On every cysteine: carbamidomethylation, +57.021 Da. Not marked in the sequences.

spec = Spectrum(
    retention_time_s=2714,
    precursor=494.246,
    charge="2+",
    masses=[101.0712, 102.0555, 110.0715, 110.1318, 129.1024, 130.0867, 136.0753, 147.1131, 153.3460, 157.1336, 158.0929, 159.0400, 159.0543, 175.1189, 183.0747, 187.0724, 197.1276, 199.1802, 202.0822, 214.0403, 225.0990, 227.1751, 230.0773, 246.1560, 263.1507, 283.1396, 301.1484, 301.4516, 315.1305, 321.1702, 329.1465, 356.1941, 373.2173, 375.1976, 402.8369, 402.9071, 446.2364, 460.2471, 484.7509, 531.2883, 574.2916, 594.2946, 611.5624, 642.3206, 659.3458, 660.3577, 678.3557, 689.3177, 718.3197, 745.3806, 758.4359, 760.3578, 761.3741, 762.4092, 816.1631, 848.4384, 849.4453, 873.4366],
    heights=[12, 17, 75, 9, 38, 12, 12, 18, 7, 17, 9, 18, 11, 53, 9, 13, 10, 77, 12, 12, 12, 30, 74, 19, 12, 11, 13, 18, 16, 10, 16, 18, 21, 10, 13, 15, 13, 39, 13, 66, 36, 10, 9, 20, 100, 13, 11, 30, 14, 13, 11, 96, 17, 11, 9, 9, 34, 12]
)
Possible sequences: {"DAAAAAAAEAR": "near certain"}
Modified residues: none; Formula: C39H66N14O16; Cleavages seen: 6 of 10; Observed mass: 986.477 Da; Stretches of unproven order: D1-A2
Peak identities:
102.0555	imm(E)
158.0929	y1-NH3+
175.1189	y1+
187.0724	b2+
246.1560	y2+
301.1484	a4+
321.1702	y7-H2O++
329.1465	b4+
375.1976	y3+
446.2364	y4+
642.3206	y7-NH3+
659.3458	y7+

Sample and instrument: organism=Sus scrofa domesticus. Peptides were generated by digestion with trypsin. Recorded with HCD fragmentation (instrument: Q Exactive HF).